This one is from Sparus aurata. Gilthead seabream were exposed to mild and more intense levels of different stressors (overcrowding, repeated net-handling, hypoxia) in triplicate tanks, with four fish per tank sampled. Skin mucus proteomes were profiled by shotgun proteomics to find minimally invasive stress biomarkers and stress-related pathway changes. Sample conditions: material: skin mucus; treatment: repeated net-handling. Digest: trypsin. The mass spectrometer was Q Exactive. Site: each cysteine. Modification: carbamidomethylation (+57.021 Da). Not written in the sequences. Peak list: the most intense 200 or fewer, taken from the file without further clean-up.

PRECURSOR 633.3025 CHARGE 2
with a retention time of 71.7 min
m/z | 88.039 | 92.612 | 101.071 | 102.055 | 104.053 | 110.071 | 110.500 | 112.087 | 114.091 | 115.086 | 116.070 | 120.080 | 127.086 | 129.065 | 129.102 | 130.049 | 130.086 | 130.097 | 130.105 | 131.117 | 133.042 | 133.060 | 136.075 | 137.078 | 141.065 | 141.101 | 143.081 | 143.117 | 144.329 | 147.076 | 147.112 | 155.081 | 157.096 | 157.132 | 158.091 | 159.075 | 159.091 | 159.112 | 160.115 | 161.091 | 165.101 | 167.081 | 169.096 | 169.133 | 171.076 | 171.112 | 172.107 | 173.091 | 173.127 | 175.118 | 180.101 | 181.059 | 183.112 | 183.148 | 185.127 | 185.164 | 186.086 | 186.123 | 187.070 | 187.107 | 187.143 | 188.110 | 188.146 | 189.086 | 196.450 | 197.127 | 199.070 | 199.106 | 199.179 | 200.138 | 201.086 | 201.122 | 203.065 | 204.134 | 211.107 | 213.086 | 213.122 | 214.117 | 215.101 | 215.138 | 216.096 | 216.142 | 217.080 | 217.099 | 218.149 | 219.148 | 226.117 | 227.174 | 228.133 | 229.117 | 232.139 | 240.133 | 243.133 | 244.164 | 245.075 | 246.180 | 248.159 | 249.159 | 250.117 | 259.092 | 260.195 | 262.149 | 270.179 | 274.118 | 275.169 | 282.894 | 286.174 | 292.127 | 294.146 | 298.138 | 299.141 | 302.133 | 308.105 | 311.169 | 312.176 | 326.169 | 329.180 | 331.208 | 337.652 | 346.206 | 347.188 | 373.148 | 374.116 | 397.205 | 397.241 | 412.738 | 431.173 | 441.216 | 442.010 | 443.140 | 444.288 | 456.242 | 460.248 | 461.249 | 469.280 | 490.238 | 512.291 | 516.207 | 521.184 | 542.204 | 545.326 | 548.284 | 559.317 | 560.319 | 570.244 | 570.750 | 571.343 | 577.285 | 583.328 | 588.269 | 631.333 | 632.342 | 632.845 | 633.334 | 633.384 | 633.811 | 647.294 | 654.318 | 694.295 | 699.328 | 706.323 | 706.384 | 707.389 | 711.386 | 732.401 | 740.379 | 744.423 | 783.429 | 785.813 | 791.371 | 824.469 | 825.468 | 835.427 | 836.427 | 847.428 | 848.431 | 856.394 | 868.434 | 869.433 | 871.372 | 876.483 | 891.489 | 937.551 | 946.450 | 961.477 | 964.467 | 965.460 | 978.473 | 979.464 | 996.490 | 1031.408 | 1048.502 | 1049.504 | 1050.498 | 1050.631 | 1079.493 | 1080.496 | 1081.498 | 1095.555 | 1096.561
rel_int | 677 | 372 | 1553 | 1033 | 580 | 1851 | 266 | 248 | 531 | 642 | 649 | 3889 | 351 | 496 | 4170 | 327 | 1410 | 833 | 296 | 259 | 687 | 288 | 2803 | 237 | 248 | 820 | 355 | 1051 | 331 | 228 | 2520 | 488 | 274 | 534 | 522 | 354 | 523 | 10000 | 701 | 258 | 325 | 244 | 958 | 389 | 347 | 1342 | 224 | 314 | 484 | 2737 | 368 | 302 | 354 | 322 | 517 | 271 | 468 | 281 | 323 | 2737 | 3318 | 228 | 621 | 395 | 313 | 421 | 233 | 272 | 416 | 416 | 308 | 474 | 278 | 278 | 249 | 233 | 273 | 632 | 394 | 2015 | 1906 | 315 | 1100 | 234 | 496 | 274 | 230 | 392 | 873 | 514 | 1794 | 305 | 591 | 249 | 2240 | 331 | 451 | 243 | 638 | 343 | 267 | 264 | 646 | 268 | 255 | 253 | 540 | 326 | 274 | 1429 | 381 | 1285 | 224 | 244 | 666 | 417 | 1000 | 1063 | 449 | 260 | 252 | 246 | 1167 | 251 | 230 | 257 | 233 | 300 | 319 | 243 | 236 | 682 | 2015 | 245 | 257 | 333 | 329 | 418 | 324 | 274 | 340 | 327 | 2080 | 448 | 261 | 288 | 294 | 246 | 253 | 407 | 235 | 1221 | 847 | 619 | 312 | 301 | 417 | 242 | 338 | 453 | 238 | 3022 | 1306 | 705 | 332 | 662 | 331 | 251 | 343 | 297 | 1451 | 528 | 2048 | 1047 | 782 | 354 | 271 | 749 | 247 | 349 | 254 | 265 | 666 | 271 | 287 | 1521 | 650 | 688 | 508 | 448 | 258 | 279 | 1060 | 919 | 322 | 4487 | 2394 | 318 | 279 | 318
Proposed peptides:
#1 SVDEEFVEVGR | almost certain
PTMs: none | Formula: C54H84N14O21 | Calculated monoisotopic mass: 1264.5935 Da | Backbone bonds with an ion: 9 of 10 | Source protein: cAMP-dependent protein kinase type I-alpha regulatory subunit (PRKAR1A, A0A671UCD8) | Order taken from the database: S1-V2
Peak labels:
* 175.118 = y1
* 232.139 = y2
* 331.208 = y3
* 460.248 = y4
* 559.317 = y5
* 706.384 = y6
* 835.427 = y7
* 964.467 = y8
* 1079.493 = y9
* 187.107 = b2
* 302.133 = b3
* 431.173 = b4
* 158.091 = y1-NH3
* 946.450 = y8-H2O
* 169.096 = b2-H2O
* 542.204 = b5-H2O
* 159.112 = a2
* 374.116 = int. DEE
* 521.184 = int. DEEF
* 88.039 = D immonium
* 102.055 = E immonium
* 112.087 = R-NH3 immonium
* 120.080 = F immonium
* 160.115 = a2 isotope
* 188.110 = b2 isotope
* 461.249 = y4 isotope
* 560.319 = y5 isotope
* 707.389 = y6 isotope
* 836.427 = y7 isotope
* 1080.496 = y9 isotope
* 1081.498 = y9 2nd isotope